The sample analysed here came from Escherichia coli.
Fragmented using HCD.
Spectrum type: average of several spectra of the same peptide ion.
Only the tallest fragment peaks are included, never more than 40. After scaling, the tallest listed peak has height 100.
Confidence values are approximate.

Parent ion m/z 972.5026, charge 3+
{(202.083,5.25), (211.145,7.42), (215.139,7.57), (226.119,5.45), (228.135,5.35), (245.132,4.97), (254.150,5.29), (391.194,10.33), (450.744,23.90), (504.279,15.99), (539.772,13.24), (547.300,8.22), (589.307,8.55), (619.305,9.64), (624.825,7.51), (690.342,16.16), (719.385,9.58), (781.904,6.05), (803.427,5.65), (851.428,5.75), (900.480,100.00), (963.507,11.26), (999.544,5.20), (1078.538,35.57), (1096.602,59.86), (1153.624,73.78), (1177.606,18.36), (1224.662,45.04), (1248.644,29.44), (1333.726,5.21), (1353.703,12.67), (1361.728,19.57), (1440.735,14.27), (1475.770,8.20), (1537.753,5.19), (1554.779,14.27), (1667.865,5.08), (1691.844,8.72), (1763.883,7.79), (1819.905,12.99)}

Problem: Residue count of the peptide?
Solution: 28 residues long.

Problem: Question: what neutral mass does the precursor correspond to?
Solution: 2914.486 Da = 3 × (m/z − 1.00728).

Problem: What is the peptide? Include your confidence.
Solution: GRYAVTAMLDVALNSEAGPVPLADISER (0.99)

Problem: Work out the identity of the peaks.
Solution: 391.19 y3; 504.28 y4; 619.31 y5; 690.34 y6; 803.43 y7; 900.48 y8; 450.74 y8(2+); 999.54 y9; 1096.60 y10; 1153.62 y11; 1224.66 y12; 1353.70 y13; 1440.74 y14; 1554.78 y15; 1667.87 y16; 547.30 b5; 719.39 b7; 963.51 b9; 1078.54 b10; 539.77 b10(2+); 1177.61 b11; 589.31 b11(2+); 1248.64 b12; 624.83 b12(2+); 1361.73 b13; 1475.77 b14; 781.90 b15(2+); 1691.84 b16; 1819.91 b18; 1537.75 y15-17; 1333.73 a13; 202.08 int. NS; 211.15 int. PL; 226.12 int. AGP; 228.14 int. LN; 245.13 int. ML; 254.15 int. GPV